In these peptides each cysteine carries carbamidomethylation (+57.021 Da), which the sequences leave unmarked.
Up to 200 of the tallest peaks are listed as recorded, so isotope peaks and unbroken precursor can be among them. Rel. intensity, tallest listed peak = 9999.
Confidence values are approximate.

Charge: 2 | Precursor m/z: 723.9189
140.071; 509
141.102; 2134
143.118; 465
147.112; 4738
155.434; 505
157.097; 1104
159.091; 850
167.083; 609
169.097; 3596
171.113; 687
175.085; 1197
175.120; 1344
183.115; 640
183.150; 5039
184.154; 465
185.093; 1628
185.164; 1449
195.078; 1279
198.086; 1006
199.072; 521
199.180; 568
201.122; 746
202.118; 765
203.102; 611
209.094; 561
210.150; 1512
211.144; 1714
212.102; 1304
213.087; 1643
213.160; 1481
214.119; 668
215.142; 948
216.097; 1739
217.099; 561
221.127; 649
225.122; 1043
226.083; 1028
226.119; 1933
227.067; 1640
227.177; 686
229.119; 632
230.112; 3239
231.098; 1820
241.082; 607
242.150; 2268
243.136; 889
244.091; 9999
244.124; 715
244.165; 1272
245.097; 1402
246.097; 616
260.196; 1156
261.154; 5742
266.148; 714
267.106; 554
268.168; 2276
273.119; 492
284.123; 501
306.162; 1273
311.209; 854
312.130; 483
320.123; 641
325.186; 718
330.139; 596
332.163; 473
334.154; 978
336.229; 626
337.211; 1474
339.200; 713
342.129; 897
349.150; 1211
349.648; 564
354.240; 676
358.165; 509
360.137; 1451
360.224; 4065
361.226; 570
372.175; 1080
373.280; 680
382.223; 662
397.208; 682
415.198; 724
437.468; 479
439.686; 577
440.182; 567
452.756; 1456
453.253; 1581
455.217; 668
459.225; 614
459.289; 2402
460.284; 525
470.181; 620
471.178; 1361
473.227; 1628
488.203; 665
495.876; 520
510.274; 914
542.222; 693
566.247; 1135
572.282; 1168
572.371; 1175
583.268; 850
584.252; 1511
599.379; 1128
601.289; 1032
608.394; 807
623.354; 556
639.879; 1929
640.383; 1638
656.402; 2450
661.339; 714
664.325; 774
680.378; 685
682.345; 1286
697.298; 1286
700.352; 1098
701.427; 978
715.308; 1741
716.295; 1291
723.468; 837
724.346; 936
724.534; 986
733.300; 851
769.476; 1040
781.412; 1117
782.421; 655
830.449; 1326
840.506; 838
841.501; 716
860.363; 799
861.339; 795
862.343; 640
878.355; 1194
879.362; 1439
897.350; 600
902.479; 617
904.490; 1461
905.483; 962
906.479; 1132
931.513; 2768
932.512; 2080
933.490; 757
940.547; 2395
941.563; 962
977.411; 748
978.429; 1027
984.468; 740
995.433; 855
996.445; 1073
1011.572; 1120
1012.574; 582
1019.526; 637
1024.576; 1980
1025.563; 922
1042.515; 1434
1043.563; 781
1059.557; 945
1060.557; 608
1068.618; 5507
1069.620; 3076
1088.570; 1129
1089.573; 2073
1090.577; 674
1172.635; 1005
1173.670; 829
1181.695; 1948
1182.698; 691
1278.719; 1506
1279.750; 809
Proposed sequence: PAPLGAGNLGPELIK, 99%
Elemental formula: C66H111N17O19 | Theoretical neutral mass: 1445.8242 Da | Intensity explained: 19% | Measured neutral mass: 1445.823 Da | Specificity: one end was not made by the enzyme | Order taken from the database: P1-A2, G7-N8, P11-E12
What each peak is: 147.112: y1+, 260.196: y2+, 373.280: y3+, 599.379: y5+, 656.402: y6+, 769.476: y7+, 940.547: y9+, 1011.572: y10+, 1068.618: y11+, 1181.695: y12+, 1278.719: y13+, 639.879: y13++, 169.097: b2+, 266.148: b3+, 661.339: b8-NH3+, 830.449: b10-H2O+, 141.102: a2+, 640.383: y13++ isotope, 1012.574: y10+ isotope, 1069.620: y11+ isotope, 1182.698: y12+ isotope

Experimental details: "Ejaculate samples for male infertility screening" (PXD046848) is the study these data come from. Sample origin: Homo sapiens. The study compares the proteome of whole ejaculate with the proteomes of seminal plasma and spermatozoa separated from the same ejaculate. The aim is to judge whether ejaculate can serve as a simple specimen for protein markers of male fertility. Semen came from three healthy normozoospermic fertile donors; each fraction was measured by label-free shotgun proteomics with technical replicate injections. Experimental condition: material: spermatozoa; clinical group: healthy normozoospermic fertile. Digest: trypsin. Data acquired on Q Exactive HF.